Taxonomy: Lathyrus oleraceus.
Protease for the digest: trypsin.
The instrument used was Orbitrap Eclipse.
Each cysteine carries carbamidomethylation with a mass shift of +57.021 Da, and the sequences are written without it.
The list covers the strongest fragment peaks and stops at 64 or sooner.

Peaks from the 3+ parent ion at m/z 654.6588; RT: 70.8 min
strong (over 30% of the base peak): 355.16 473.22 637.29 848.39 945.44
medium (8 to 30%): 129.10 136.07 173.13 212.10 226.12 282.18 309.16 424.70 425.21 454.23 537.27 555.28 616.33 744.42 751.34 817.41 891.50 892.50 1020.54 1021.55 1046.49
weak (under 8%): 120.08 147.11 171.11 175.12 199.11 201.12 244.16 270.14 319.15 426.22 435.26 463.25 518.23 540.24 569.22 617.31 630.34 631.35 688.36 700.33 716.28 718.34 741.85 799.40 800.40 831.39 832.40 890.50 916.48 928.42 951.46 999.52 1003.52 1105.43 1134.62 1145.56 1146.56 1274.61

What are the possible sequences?
ISVYPQEVTPPNPDSYR, probability 99%

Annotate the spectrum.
[(473.22, "y8^2"), (945.44, "y8"), (848.39, "y7"), (637.29, "y5"), (355.16, "internal PQE"), (425.21, "y3"), (282.18, "b3-H2O"), (1046.49, "y9"), (454.23, "internal PQEV"), (226.12, "internal PQ"), (424.70, "y7^2"), (751.34, "y6"), (555.28, "internal PQEVT"), (817.41, "b7"), (309.16, "internal PPN"), (136.07, "immonium Y"), (173.13, "a2"), (212.10, "internal PN"), (201.12, "b2"), (435.26, "a4"), (928.42, "y8-NH3"), (319.15, "y5^2"), (463.25, "b4"), (540.24, "y4"), (175.12, "y1"), (518.23, "internal YPQE"), (799.40, "b7-H2O"), (741.85, "y13-NH3^2"), (688.36, "b6"), (916.48, "b8"), (1274.61, "y11"), (171.11, "internal TP-CO"), (1146.56, "y10 iso1"), (999.52, "b9-H2O"), (1145.56, "y10"), (199.11, "internal TP")]

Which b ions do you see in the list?
b2, b4, b6, b7 and b8.

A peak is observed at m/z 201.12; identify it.
The ion observed at m/z 201.12 is b2. It represents the first 2 residues (IS), charge 1+.